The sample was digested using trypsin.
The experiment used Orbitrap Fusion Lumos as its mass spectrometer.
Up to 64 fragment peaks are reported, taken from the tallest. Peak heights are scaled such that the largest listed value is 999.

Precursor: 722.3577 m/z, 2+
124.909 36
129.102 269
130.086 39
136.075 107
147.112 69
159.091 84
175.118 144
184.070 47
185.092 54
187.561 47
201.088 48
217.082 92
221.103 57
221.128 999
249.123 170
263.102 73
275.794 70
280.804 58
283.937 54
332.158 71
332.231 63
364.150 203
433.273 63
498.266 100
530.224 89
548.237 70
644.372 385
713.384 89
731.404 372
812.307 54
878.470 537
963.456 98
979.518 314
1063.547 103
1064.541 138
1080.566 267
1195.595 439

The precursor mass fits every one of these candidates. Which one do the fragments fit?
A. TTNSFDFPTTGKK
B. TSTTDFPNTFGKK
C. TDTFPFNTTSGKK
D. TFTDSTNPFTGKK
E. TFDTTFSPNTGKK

E
Count the b and y ions that match: 3 for A, 2 for B, 4 for C, 6 for D and 11 for E.

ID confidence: firm, 99%
Labelled peaks: 221.128: a2, 878.470: y8, 1195.595: y11, 644.372: y6, 731.404: y7, 979.518: y9, 129.102: y1-H2O, 1080.566: y10, 364.150: b3, 249.123: b2, 1063.547: y10-NH3, 498.266: int PNTGK, 217.082: int DT, 263.102: int FD, 332.158: int FSP, 548.237: b5-H2O, 147.112: y1, 433.273: y4, 332.231: y3, 185.092: int SP, 130.086: y1-NH3